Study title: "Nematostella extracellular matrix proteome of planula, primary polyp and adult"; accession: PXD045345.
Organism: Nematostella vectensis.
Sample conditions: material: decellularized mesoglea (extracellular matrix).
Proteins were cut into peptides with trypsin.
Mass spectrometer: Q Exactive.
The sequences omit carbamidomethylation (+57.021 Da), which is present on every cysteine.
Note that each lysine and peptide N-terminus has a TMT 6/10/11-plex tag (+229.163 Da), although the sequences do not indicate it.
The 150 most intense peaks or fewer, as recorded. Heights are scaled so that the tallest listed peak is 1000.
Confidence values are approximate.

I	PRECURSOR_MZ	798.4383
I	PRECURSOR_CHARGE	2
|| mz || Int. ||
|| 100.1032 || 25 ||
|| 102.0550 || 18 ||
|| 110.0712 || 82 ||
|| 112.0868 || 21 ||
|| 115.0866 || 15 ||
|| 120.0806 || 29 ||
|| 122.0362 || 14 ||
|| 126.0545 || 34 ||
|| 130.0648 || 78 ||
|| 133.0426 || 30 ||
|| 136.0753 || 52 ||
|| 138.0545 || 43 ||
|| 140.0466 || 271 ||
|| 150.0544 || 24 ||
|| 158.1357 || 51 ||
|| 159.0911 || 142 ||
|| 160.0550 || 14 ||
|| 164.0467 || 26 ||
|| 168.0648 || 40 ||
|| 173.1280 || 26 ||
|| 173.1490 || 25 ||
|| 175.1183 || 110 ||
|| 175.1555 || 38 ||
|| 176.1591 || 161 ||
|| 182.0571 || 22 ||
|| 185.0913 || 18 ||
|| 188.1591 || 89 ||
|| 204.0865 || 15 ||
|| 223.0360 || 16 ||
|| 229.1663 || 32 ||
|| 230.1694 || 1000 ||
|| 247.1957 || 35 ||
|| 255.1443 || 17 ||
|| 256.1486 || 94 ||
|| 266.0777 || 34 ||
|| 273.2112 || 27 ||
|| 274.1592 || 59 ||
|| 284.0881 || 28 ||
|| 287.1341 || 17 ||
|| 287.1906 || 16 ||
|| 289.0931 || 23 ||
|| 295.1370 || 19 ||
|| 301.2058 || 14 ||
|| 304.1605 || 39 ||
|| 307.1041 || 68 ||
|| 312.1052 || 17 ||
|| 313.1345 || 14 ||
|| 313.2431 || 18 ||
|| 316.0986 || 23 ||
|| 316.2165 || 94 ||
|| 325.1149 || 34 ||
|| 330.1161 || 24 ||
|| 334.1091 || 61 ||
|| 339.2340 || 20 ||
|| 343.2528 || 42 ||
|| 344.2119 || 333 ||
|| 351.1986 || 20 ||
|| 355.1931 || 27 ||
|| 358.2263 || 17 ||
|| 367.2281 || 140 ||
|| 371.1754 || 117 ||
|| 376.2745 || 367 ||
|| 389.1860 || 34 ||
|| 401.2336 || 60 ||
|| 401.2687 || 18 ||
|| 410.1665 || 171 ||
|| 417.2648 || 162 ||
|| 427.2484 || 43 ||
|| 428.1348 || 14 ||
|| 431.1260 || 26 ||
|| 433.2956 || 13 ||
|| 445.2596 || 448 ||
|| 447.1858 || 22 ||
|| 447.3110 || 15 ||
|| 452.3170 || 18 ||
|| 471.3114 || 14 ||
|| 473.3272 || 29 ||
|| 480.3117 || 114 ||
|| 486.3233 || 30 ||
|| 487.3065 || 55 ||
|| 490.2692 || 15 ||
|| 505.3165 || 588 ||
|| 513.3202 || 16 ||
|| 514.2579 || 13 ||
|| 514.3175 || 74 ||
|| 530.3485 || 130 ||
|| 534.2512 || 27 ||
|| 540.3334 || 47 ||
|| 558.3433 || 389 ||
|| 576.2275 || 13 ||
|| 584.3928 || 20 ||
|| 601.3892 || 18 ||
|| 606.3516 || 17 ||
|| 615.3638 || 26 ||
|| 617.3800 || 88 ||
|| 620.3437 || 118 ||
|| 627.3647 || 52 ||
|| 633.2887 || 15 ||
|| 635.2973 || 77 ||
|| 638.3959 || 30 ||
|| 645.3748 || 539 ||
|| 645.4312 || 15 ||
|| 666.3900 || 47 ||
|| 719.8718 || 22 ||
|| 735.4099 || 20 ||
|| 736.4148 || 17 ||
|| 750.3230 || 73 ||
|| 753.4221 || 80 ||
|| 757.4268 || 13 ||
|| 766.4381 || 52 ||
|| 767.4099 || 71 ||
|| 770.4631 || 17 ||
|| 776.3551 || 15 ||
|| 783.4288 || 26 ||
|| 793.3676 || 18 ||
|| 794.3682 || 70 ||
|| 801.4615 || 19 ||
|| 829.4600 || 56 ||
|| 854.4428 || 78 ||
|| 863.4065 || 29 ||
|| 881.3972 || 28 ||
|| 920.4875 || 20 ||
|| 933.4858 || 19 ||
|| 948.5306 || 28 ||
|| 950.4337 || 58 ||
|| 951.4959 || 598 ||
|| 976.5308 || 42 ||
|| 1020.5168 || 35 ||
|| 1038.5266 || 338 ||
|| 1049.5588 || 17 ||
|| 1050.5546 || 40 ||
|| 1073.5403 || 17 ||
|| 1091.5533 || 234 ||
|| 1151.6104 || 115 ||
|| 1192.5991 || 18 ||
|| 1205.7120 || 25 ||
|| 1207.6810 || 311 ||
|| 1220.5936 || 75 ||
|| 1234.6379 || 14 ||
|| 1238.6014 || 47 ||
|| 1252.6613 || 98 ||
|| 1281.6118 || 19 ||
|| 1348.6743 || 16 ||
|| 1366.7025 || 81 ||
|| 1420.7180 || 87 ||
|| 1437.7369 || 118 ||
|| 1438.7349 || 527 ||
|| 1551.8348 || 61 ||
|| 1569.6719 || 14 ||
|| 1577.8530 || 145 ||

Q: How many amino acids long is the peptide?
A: It contains 10 residues.

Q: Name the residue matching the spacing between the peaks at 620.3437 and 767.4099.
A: With a residue mass of 147.0684, phenylalanine (F) matches the gap of 147.0662.

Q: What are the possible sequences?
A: NTLSPSFDEK (very high, 99%)

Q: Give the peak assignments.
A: 102.0550 (Imm-E), 120.0806 (Imm-F), 185.0913 (internal SP), 230.1694 (whole tag), 316.2165 (a1), 344.2119 (b1), 376.2745 (y1), 417.2648 (a2), 427.2484 (b2-H2O), 445.2596 (b2), 447.1858 (internal PSFD), 487.3065 (y2-H2O), 505.3165 (y2), 530.3485 (a3), 540.3334 (b3-H2O), 558.3433 (b3), 576.2275 (internal PSFDE), 617.3800 (a4), 620.3437 (y3), 627.3647 (b4-H2O), 645.3748 (b4), 767.4099 (y4), 801.4615 (a6), 829.4600 (b6), 854.4428 (y5), 933.4858 (y6-H2O), 948.5306 (a7), 951.4959 (y6), 976.5308 (b7), 1020.5168 (y7-H2O), 1038.5266 (y7), 1073.5403 (b8-H2O), 1091.5533 (b8), 1151.6104 (y8), 1192.5991 (a9), 1220.5936 (b9), 1234.6379 (y9-H2O), 1252.6613 (y9)

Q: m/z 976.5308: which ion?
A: That's b7 at m/z 976.5308, in other words the first 7 residues (NTLSPSF), charge 1+.